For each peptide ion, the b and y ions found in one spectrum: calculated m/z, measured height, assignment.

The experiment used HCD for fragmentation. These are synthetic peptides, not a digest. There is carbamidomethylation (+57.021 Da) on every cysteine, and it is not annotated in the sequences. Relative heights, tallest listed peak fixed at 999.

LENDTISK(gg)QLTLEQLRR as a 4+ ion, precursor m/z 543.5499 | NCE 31
<pre>
743.428 = 999 <y11^2>
578.844 = 529 <y9^2>
514.814 = 390 <y8^2>
458.272 = 330 <y7^2>
799.970 = 310 <y12^2>
243.134 = 270 <b2>
850.494 = 270 <y13^2>
699.912 = 190 <y10^2>
495.955 = 150 <y11^3>
643.689 = 150 <y15^3>
908.008 = 150 <y14^2>
605.674 = 120 <y14^3>
573.251 = 70 <b5>
686.703 = 60 <y16^3>
175.119 = 50 <y1>
407.748 = 50 <y6^2>
466.944 = 50 <y10^3>
533.649 = 50 <y12^3>
567.332 = 40 <y13^3>
351.206 = 30 <y5^2>
357.177 = 30 <b3>
472.204 = 30 <b4>
286.685 = 20 <y4^2>
915.537 = 20 <y7>
508.256 = 10 <b8^2>
773.368 = 10 <b7>
965.029 = 10 <y15^2>
</pre>

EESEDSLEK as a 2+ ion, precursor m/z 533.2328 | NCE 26
<pre>
807.373 = 999 <y7>
591.298 = 709 <y5>
404.190 = 310 <y7^2>
720.341 = 300 <y6>
476.271 = 260 <y4>
147.113 = 200 <y1>
276.155 = 190 <y2>
259.092 = 150 <b2>
389.239 = 80 <y3>
936.416 = 50 <y8>
</pre>

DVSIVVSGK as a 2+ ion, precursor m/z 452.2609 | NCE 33
<pre>
689.419 = 999 <y7>
291.166 = 749 <y3>
489.303 = 569 <y5>
390.235 = 470 <y4>
215.103 = 370 <b2>
204.134 = 190 <y2>
602.387 = 170 <y6>
302.135 = 110 <b3>
147.113 = 70 <y1>
415.219 = 20 <b4>
</pre>

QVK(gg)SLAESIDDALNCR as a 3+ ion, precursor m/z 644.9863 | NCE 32
<pre>
863.368 = 999 <y7>
748.341 = 400 <y6>
633.314 = 380 <y5>
562.277 = 350 <y4>
449.193 = 280 <y3>
976.452 = 120 <y8>
1063.484 = 100 <y9>
957.500 = 80 <b8>
335.150 = 60 <y2>
228.134 = 50 <b2>
175.119 = 30 <y1>
741.425 = 30 <b6>
870.468 = 30 <b7>
479.254 = 20 <b8^2>
557.304 = 20 <b4>
670.388 = 20 <b5>
1192.526 = 20 <y10>
732.343 = 10 <y13^2>
1263.563 = 10 <y11>
</pre>

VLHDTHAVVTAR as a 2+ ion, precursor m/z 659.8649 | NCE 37
<pre>
969.511 = 999 <y9>
854.484 = 929 <y8>
553.789 = 849 <y10^2>
616.378 = 649 <y6>
753.437 = 609 <y7>
350.219 = 280 <b3>
175.119 = 260 <y1>
1106.570 = 250 <y10>
446.272 = 200 <y4>
610.331 = 160 <y11^2>
485.259 = 140 <y9^2>
347.204 = 120 <y3>
465.246 = 120 <b4>
377.222 = 100 <y7^2>
566.293 = 60 <b5>
774.389 = 60 <b7>
213.160 = 50 <b2>
427.746 = 50 <y8^2>
246.156 = 40 <y2>
387.698 = 40 <b7^2>
437.233 = 30 <b8^2>
703.352 = 30 <b6>
972.526 = 30 <b9>
</pre>